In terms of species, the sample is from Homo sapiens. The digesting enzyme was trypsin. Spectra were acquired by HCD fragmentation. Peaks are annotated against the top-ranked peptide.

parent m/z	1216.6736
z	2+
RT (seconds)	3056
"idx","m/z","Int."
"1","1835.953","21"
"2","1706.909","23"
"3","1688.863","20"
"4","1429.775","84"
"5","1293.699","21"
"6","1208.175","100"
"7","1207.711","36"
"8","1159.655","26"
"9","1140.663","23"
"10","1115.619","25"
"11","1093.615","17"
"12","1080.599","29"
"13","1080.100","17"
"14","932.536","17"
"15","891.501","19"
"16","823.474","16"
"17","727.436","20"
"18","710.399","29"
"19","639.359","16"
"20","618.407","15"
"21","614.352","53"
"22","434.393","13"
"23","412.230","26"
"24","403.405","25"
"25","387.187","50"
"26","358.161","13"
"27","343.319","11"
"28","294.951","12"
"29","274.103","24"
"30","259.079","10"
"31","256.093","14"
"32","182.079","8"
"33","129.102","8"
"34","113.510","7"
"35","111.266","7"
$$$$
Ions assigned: 412.230 [y4], 639.359 [y7 +GGL], 710.399 [y8 +A], 823.474 [y9 +L], 1429.775 [y14], 274.103 [b3 +DSA], 387.187 [b4 +L], 614.352 [b6 +KV], 727.436 [b7 +L], 129.102 [y1-H2O], 256.093 [b3-H2O], 1208.175 [prec-NH3++]
Matches:
1. DSALKVLYLHNNQLLAGGLHAGK	90%
Modified residues: none
Elemental formula: C109H178N32O31
Error: -0.4 ppm
Explained intensity: 51%
Cleavages seen: 9 of 22
Order not shown by the fragments: D1-A3, K5-V6, Y8-L9, H10-L14, G17-L19, H20-K23